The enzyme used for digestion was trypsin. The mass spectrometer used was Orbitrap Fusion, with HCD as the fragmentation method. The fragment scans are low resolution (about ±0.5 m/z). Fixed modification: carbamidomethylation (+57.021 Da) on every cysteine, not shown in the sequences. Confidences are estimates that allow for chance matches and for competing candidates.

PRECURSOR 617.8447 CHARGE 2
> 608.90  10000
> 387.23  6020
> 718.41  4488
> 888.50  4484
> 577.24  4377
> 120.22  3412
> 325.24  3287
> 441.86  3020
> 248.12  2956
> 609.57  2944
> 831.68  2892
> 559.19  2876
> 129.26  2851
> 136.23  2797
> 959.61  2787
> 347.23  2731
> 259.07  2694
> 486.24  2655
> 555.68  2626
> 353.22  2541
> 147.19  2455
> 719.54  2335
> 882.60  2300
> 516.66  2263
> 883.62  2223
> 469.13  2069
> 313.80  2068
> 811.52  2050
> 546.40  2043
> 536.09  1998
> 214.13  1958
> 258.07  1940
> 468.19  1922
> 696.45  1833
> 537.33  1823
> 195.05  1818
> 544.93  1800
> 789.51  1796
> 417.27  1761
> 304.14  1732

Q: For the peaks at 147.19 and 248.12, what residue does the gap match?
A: The observed gap, 100.93, agrees with the residue mass of threonine (T), 101.05.

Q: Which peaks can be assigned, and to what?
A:
147.19	y1
248.12	y2
347.23	y3
696.45	y6
811.52	y7
882.60	y8
441.86	y8(2+)
353.22	b4
789.51	b8
888.50	b9
544.93	b11(2+)
325.24	a4
959.61	a10
608.90	prec-H2O(2+)

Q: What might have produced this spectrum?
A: [-17.0265]-QAAVADHLVVTK
ID confidence: 99%

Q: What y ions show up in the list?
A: y1, y2, y3, y6, y7 and y8.

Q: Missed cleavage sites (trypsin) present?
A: Missed cleavages: none.

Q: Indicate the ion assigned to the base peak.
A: The peak at m/z 608.90 comes from prec-H2O(2+), that is, the whole peptide after loss of water.

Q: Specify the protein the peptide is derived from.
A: Putative GTPase, putative cobalamin biosynthesis protein (CobW homolog) (TK0001_4911, A0A2N9AVY5), residues 158 to 169; it is shared, with other genes numbering 2.